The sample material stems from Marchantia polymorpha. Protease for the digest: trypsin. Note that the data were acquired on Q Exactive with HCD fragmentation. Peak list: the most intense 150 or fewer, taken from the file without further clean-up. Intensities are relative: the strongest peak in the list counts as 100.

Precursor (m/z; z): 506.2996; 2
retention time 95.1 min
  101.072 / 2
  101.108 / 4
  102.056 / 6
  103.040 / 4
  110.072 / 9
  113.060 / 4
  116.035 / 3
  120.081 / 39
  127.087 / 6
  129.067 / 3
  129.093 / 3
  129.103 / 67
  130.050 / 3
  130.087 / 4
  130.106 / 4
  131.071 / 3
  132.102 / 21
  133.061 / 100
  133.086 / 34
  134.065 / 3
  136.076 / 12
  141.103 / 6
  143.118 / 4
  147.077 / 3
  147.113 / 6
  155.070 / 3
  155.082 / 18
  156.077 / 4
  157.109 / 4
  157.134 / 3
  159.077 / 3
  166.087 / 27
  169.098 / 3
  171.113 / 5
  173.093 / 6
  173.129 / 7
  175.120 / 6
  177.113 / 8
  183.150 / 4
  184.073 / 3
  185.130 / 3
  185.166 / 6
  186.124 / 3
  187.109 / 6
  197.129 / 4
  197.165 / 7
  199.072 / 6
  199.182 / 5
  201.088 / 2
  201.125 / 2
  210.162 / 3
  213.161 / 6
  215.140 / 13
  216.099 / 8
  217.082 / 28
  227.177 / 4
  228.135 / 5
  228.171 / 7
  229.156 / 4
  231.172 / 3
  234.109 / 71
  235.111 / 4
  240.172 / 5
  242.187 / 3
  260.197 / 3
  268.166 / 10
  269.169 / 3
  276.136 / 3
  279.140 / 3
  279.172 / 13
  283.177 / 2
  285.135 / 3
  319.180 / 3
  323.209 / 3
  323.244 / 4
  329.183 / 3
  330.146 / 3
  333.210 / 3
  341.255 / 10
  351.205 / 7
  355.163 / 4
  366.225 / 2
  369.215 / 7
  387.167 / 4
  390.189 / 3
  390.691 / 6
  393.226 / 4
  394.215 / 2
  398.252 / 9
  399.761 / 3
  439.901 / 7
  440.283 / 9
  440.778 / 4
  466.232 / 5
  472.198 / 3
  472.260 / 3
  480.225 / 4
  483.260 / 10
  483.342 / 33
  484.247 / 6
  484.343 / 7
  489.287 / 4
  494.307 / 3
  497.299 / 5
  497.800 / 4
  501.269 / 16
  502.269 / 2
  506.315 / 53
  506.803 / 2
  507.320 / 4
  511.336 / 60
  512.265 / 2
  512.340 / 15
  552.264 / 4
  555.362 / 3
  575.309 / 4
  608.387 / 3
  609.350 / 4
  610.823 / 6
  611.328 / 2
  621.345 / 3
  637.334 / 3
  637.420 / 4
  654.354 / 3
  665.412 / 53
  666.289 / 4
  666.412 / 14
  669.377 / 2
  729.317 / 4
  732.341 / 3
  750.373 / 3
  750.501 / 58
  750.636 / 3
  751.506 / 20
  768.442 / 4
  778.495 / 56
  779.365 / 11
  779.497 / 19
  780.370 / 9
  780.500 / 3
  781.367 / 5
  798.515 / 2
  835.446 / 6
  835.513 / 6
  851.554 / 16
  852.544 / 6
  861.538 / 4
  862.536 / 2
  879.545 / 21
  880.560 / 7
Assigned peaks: y1 133.061; y2 234.109; y5 501.269; b4 398.252; b5 511.336; b6 608.387; b7 665.412; b7²⁺ 333.210; b8 778.495; b9 879.545; y1-NH3 116.035; y2-H2O 216.099; y2-NH3 217.082; y3-H2O 329.183; y5-H2O 483.260; b5-NH3 494.307; b9-H2O 861.538; a5 483.342; a7 637.420; a8 750.501; a9 851.554; p-H2O²⁺ 497.299; internal LPG 268.166; internal PGLT 369.215; y1 13C 134.065; y2 13C 235.111; internal LPG 13C 269.169; a5 13C 484.343; p-H2O²⁺ 13C 497.800; y5 13C 502.269; b5 13C 512.340; b7 13C 666.412; a8 13C 751.506; b8 13C 779.497; b8 13C2 780.500; b9-H2O 13C 862.536
ID: RLGALPGLTN - 0.99
Elemental formula: C44H78N14O13; Mass error: -2.6 ppm; Matched intensity: 47%; Cleavages seen: 6 of 9; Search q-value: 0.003; From protein: Small ribosomal subunit protein uS4c (rps4, P06358); Organism: Marchantia polymorpha; Observed mass: 1010.585 Da; Specificity: one end was not made by the enzyme; Order not fixed by the main ion series: R1-A4